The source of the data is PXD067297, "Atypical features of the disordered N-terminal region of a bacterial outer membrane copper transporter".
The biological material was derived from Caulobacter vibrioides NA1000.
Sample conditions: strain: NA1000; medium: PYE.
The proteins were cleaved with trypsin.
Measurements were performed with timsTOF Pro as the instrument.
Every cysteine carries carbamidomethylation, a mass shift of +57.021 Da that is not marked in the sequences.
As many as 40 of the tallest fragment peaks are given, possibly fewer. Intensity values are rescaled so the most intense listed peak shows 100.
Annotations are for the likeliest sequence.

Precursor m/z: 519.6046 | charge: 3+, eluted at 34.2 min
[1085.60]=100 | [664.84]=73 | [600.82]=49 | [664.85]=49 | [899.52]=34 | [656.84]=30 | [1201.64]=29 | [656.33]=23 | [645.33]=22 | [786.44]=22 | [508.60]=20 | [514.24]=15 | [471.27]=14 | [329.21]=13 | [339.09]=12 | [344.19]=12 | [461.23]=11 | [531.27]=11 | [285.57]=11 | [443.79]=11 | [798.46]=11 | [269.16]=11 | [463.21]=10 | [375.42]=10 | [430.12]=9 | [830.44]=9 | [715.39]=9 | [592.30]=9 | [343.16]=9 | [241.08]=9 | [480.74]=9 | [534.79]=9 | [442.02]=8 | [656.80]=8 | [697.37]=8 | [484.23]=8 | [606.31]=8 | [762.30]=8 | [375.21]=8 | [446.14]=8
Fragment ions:
y4: 531.27
y5++ +R: 344.19
y6 +V: 786.44
y7 +I: 899.52
y8 +W: 1085.60
y9++ +D: 600.82
y10++ +Q: 664.84
y4-NH3: 514.24
y8-NH3++: 534.79
y9-NH3++: 592.30
y10-NH3++: 656.33
y10-NH3++ M+1: 656.84
Top candidate: EVQDWIVRPQMR
Probability: 0.99
Modifications: none
Share of listed intensity explained: 52%
Bonds covered: 7 of 11
Protein match: AcrB-family cation/multidrug efflux pump (CCNA_02809, A0A0H3CBK5)
Protein positions: 189-200
Neutral mass: 1555.792 Da
Order not fixed by the main ion series: E1-V2, P9-R12